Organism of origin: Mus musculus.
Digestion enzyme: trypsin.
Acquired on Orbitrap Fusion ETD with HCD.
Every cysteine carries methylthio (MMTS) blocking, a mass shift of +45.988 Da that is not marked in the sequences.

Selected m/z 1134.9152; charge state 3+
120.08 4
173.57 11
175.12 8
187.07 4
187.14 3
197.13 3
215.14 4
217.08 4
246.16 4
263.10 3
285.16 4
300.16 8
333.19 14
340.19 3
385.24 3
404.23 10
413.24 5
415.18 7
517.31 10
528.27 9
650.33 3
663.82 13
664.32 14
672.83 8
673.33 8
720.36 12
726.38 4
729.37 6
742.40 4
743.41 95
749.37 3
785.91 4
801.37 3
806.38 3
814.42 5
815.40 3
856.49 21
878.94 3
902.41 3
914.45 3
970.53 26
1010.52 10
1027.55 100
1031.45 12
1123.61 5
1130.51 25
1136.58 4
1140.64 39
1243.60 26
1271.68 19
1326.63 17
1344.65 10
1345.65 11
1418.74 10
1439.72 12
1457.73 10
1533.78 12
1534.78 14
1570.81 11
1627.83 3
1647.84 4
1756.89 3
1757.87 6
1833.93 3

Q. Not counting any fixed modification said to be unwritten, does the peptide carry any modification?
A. No.

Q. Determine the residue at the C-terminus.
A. R = arginine.

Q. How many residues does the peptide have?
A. A total of 31 residues.

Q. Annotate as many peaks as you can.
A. {"120.08": "immonium F", "175.12": "y1", "187.07": "internal GE", "187.14": "internal IT-CO", "197.13": "internal IT-H2O", "215.14": "internal IT", "217.08": "b2", "246.16": "y2", "263.10": "internal DF", "285.16": "internal LGN", "300.16": "internal LGE", "333.19": "y3", "340.19": "internal LPE", "385.24": "internal TILG", "404.23": "y4", "413.24": "internal ILGE", "415.18": "internal GEID", "517.31": "y5", "663.82": "b12-H2O^2+", "664.32": "b12-H2O^2+ 13C", "672.83": "b12^2+", "673.33": "b12^2+ 13C", "720.36": "b13-H2O^2+", "726.38": "y7-NH3", "729.37": "b13^2+", "743.41": "y7", "785.91": "b14^2+", "814.42": "b15^2+", "856.49": "y8", "878.94": "b16^2+", "902.41": "b8", "970.53": "y9", "1010.52": "y10-NH3", "1027.55": "y10", "1031.45": "b9", "1123.61": "y11-NH3", "1130.51": "b10", "1140.64": "y11", "1243.60": "b11", "1271.68": "y12", "1326.63": "b12-H2O", "1344.65": "b12", "1345.65": "b12 13C", "1418.74": "y13", "1439.72": "b13-H2O", "1457.73": "b13", "1533.78": "y14", "1534.78": "y14 13C", "1570.81": "b14", "1627.83": "b15", "1756.89": "b16"}

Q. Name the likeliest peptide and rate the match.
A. SELNAYSHEVITILGEIDFMLGNLPELASAR, 99%

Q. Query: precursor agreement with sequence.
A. The calculated value is m/z 1134.9132, and the resulting error is +1.8 ppm.

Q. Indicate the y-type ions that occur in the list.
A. y1, y2, y3, y4, y5, y7, y8, y9, y10, y11, y12, y13 and y14.

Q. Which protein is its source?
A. Aldehyde dehydrogenase family 3 member A2 (Aldh3a2, P47740), residues 52 to 82 (other genes whose proteins hold it: 2).